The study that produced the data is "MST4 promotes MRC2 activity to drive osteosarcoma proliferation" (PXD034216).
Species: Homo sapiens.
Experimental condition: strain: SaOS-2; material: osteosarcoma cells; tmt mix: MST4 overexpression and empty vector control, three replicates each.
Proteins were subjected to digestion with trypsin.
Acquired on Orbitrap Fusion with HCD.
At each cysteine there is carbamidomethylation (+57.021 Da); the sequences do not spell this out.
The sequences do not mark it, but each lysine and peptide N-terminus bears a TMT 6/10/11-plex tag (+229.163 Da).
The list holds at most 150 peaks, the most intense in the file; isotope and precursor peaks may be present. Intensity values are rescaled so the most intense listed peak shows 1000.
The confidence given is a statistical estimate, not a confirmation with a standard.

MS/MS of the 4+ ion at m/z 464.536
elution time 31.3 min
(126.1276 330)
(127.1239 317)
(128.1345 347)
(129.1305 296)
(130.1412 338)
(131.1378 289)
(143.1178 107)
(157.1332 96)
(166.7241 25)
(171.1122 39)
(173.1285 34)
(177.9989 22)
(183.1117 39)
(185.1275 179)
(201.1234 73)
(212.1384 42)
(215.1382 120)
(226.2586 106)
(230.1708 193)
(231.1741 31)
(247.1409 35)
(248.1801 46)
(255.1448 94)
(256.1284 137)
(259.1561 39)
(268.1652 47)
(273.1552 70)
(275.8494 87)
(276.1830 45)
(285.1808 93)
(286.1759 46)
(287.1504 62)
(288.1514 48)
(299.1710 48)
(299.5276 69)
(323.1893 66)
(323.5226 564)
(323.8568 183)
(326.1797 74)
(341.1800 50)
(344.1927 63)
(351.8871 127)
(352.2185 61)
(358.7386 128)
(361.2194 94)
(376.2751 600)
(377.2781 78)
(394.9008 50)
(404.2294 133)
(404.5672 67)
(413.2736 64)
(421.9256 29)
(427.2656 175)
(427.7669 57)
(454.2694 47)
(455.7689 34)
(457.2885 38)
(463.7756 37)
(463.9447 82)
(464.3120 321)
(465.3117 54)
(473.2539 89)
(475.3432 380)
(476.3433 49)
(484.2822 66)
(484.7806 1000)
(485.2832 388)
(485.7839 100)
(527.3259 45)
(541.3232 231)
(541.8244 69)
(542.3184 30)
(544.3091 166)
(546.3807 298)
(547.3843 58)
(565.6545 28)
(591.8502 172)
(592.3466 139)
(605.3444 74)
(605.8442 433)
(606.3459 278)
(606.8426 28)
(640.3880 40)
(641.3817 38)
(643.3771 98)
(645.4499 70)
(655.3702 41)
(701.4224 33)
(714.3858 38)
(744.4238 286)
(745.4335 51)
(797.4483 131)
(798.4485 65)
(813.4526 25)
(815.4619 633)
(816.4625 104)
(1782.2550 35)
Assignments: 126.1276: reporter, 127.1239: reporter, 128.1345: reporter, 129.1305: reporter, 130.1412: reporter, 131.1378: reporter, 143.1178: int VA-28, 171.1122: int VA, 230.1708: whole tag, 231.1741: whole tag+i, 285.1808: b3^3, 323.5226: b4^3, 323.8568: b4^3+i, 358.7386: b2^2, 361.2194: b5^3, 376.2751: y1, 377.2781: y1+i, 404.2294: b6^3, 404.5672: b6^3+i, 427.2656: b3^2, 427.7669: b3^2+i, 475.3432: y2, 476.3433: y2+i, 484.7806: b4^2, 485.2832: b4^2+i, 485.7839: b4^2+2i, 541.3232: b5^2, 541.8244: b5^2+i, 546.3807: y3, 547.3843: y3+i, 605.8442: b6^2, 606.3459: b6^2+i, 606.8426: b6^2+2i, 645.4499: y4
Possible identities: {"EKHDLEVAVK": "99%"}
Chemical formula: C75[13C]12H146N17[15N]3O23
Explained intensity: 60%
Cleavages seen: 8 of 9
From protein: Serine/threonine-protein kinase ULK1 (ULK1, O75385)
Residues: 37-46
Organism: Homo sapiens
Residues the ladder does not order: E1-K2